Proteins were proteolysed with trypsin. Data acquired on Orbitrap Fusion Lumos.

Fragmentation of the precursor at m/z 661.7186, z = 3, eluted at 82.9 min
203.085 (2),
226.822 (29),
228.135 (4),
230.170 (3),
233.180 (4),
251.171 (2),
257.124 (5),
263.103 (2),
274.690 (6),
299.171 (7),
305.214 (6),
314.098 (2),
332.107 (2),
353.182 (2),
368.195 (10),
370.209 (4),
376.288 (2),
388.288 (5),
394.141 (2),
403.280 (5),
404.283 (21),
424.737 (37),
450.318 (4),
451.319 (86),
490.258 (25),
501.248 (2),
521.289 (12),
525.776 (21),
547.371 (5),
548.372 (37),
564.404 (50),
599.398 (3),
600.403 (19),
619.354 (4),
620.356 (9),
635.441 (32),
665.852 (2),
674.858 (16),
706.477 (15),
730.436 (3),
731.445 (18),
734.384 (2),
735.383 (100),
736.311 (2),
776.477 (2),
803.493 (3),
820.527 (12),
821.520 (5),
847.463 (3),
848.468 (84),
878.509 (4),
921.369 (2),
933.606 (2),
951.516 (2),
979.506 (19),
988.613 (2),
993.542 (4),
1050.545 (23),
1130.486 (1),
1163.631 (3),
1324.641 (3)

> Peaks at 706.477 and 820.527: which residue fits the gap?
The separation is 114.050, consistent with asparagine (N) at residue mass 114.043.

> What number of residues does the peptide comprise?
Residue count: 13.

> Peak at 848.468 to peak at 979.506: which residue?
The peaks are 131.038 apart, matching methionine (M) with residue mass 131.040.

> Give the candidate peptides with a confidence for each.
(tmtpro)-SEVDIMALNAAIK(tmtpro)
Confidence: confident, 99%

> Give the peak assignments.
- y1 +K(tmtpro), 451.319
- y2 +I, 564.404
- y3 +A, 635.441
- y4 +A, 706.477
- y5 +N, 820.527
- y6 +L, 933.606
- b2 +(tmtpro)-SE, 521.289
- b3 +V, 620.356
- b4 +D, 735.383
- b5 +I, 848.468
- b6 +M, 979.506
- b7 +A, 1050.545
- b8 +L, 1163.631
- y5-NH3, 803.493
- a6, 951.516
- MA internal, 203.085
- LN internal, 228.135
- NAA internal, 257.124
- ALN internal, 299.171
- ALNA internal, 370.209
- whole tag, 305.214

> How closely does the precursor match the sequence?
The theoretical m/z is 661.7195, which gives an error of -1.4 ppm.

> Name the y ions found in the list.
y1, y2, y3, y4, y5 and y6.